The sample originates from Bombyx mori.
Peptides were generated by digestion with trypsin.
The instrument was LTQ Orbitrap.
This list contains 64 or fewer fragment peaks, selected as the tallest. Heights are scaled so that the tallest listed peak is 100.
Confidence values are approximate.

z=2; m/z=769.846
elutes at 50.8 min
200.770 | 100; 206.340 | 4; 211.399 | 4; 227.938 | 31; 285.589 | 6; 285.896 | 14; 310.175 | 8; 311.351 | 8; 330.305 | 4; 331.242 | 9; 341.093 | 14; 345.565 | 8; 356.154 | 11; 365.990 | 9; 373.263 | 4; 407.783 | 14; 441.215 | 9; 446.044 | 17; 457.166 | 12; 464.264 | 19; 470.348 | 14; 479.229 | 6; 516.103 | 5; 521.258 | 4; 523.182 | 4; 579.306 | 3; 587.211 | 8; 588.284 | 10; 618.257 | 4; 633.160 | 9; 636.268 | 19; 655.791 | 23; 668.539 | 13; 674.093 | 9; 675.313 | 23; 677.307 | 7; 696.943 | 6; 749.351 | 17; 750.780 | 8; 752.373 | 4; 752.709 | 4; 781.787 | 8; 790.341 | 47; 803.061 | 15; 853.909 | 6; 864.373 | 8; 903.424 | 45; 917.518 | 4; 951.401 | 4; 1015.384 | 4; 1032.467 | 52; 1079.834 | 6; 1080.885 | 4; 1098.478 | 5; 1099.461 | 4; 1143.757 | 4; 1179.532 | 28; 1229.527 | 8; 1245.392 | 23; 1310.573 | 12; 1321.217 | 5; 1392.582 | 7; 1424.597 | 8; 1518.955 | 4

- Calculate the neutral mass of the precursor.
  Take the m/z, subtract 1.00728, multiply what remains by 2, and you get 1537.677 Da.

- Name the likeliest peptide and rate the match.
  LDMFELDSFMYK
Conf.: confident, 99%

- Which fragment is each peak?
  310.175: y2 +YK, 441.215: y3 +M, 588.284: y4 +F, 675.313: y5 +S, 790.341: y6 +D, 903.424: y7 +L, 1032.467: y8 +E, 1179.532: y9 +F, 1310.573: y10 +M, 655.791: y10 2+, 636.268: b5, 749.351: b6 +L, 864.373: b7 +D, 951.401: b8 +S, 1098.478: b9 +F, 1229.527: b10 +M, 1392.582: b11 +Y, 618.257: b5-H2O, 523.182: internal-DMFE